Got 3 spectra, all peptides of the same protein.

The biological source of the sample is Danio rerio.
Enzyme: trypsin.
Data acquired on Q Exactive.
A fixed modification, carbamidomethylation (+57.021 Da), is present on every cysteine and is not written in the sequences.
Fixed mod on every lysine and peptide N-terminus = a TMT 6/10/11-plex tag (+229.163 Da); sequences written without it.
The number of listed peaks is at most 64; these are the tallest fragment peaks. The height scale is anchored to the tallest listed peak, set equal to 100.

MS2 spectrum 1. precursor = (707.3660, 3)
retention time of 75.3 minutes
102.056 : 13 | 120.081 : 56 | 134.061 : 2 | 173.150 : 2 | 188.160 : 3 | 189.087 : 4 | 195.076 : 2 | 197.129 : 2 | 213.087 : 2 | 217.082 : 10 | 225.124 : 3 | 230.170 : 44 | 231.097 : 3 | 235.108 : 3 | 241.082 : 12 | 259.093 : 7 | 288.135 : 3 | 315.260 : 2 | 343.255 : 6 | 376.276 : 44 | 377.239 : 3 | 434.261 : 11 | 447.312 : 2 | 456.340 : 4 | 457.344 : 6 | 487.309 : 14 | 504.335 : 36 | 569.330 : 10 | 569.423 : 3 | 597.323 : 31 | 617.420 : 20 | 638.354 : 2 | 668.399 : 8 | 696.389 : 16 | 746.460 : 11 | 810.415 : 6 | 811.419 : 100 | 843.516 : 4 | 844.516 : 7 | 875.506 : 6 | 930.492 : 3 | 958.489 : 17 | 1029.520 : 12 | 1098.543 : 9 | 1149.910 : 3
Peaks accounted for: y1 (376.276), y2 (504.335), y3 (617.420), y4 (746.460), y5 (875.506), b1 (377.239), b2 (434.261), b3 (597.323), b4 (696.389), b5 (811.419), b6 (958.489), b7 (1029.520), y2-17 (487.309), b8-18 (1098.543), a3 (569.330), a4 (668.399), a6 (930.492), internal SE-28 (189.087), internal SE (217.082), internal EE-28 (231.097), internal EE-18 (241.082), internal EE (259.093), imm E (102.056), imm F (120.081), whole tag (230.170)
Matches: {"FGYVDFASEEELQK": "99%"}

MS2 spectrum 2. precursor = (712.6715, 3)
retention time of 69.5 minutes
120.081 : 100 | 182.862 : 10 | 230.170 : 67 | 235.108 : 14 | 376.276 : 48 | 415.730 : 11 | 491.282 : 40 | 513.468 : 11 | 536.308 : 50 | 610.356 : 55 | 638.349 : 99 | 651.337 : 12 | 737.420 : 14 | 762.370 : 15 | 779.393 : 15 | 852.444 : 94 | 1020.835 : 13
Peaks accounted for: y1 (376.276), y2 (536.308), y3 (651.337), y4 (779.393), b3 (491.282), b4 (638.349), b5 (737.420), b6 (852.444), y4-17 (762.370), a4 (610.356), imm F (120.081), whole tag (230.170)
Matches: {"GFGFVDFDNEQDCK": "99%"}

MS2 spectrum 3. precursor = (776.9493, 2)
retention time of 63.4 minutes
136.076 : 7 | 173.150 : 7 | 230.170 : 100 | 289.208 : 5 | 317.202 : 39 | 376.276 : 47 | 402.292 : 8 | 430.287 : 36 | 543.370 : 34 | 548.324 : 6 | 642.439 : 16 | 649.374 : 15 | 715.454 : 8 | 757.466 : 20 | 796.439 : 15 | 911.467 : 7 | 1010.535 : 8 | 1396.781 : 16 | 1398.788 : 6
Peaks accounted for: y1 (376.276), y3 (548.324), y4 (649.374), y5 (796.439), y6 (911.467), y7 (1010.535), b1 (317.202), b2 (430.287), b3 (543.370), b4 (642.439), b5 (757.466), a1 (289.208), a2 (402.292), whole tag (230.170)
Matches: {"SIIVDFTGDK": "99%"}

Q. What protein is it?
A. Nucleolin (ncl, F1R6L6).

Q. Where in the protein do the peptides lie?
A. FGYVDFASEEELQK (329-342), SIIVDFTGDK (443-452), GFGFVDFDNEQDCK (593-606).

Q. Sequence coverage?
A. The coverage comes to 38 of 705 residues, or 5%.